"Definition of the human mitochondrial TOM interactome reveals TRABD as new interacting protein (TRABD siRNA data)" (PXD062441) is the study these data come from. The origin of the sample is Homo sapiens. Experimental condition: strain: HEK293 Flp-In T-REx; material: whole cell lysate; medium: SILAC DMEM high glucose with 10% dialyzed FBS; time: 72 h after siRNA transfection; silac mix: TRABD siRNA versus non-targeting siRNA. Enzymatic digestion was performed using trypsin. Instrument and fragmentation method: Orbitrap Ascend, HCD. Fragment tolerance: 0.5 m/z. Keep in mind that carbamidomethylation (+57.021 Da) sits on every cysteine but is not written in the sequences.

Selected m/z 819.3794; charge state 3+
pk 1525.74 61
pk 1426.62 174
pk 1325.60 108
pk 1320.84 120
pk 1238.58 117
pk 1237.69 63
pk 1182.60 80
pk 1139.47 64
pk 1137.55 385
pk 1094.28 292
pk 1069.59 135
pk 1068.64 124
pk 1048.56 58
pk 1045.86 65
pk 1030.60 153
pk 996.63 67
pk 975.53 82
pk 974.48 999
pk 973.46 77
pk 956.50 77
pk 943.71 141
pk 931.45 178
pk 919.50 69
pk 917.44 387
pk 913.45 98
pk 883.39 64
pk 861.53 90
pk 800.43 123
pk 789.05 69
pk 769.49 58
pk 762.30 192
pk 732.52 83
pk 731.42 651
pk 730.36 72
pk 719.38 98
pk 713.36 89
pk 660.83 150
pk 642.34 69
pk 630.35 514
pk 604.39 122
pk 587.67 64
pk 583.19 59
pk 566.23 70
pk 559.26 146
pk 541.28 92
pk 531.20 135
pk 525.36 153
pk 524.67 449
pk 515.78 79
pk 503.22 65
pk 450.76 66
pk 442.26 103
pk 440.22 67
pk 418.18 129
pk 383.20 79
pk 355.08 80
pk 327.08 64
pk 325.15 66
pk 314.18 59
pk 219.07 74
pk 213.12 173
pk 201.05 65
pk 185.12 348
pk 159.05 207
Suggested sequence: LVTSPCCIVTSTYGWTANMER(+10.01) [confident]
Modified residues: a heavy SILAC label on R21
Elemental formula: C98[13C]6H164N24[15N]4O34S3
Calculated mass: 2455.1210 Da
Error: -1.9 ppm
Matched intensity: 58%
Backbone bonds with an ion: 12 of 20
From protein: Heat shock protein HSP 90-alpha (HSP90AA1, P07900)
Ion assignments: 159.05 = W immonium; 185.12 = y1; 213.12 = b2; 383.20 = b4-H2O; 515.78 = b9 2+; 541.28 = y4-H2O; 559.26 = y4; 566.23 = b10 2+; 630.35 = y5; 713.36 = y6-H2O; 731.42 = y6; 732.52 = y6 13C; 800.43 = b7-H2O; 913.45 = b8-H2O; 917.44 = y7; 931.45 = b8; 956.50 = y8-H2O; 974.48 = y8; 975.53 = y8 13C; 1030.60 = b9; 1137.55 = y9; 1238.58 = y10; 1325.60 = y11; 1426.62 = y12; 1525.74 = y13